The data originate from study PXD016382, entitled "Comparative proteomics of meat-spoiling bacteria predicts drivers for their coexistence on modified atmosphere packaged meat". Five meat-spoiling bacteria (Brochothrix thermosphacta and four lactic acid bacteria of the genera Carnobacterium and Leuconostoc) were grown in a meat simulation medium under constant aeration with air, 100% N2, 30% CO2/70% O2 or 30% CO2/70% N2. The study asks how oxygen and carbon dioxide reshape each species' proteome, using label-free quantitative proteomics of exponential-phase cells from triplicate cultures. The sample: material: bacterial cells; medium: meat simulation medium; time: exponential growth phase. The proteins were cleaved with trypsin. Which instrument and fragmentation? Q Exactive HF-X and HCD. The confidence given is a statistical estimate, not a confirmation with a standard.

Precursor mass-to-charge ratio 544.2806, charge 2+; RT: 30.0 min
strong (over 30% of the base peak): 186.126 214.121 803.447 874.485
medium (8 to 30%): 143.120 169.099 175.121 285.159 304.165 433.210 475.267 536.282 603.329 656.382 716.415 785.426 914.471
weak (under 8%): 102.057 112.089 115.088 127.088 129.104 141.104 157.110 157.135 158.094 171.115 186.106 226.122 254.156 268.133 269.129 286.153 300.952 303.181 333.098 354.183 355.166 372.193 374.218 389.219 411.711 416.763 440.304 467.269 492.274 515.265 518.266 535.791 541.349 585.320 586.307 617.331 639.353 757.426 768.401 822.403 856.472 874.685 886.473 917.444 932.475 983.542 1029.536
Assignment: GIDNAVEGANK - 90%
Modified residues: none; Formula: C44H74N14O18; Precursor mass error: +14.8 ppm; Bonds covered: 4 of 10; Protein: PBP1A family penicillin-binding protein (KIJ07_06475, A0ABS7V4T8); Residues: 665-675; Organism: Leuconostoc gelidum; Neutral mass: 1086.547 Da
Annotation: 102.057 imm. E; 129.104 y1-18; 143.120 a2; 171.115 b2; 268.133 b3-18; 372.193 y4-17; 389.219 y4; 518.266 y5; 617.331 y6; 917.444 y9
Likely interfering peptide: NVASLQTAQR (2+, m/z 544.30): 175.121 y1; 214.121 b2; 285.159 b3; 303.181 y2; 374.218 y3; 475.267 y4; 603.329 y5; 716.415 y6; 785.426 b8; 803.447 y7; 874.485 y8